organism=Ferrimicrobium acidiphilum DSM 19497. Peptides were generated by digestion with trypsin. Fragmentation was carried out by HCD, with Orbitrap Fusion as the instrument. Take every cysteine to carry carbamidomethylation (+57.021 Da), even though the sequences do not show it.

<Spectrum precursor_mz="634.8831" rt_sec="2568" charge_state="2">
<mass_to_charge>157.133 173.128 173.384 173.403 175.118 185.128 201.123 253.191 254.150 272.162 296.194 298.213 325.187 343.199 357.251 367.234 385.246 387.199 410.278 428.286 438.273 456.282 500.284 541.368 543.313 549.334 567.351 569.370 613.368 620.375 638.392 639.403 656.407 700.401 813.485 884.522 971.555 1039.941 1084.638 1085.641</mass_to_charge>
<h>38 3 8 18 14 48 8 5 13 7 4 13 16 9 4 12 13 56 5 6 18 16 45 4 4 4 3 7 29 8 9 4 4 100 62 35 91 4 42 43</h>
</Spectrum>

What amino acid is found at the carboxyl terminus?
Arginine, i.e. R.

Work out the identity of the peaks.
y1 175.118
y3 387.199
y4 500.284
y5 613.368
y6 700.401
y7 813.485
y8 884.522
y9 971.555
y10 1084.638
b2 185.128
b3 298.213
b4 385.246
b5 456.282
b6 569.370
b4-H2O 367.234
b5-H2O 438.273
b7-H2O 638.392
a2 157.133
a4 357.251
a5 428.286
a6 541.368
internal-LS-CO 173.128
internal-LS 201.123
internal-LSA-H2O 254.150
internal-LSA 272.162
y10 isotope 1085.641

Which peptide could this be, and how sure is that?
AILSALSLLPDR
Conf.: 99%
Not ruled out: none in contention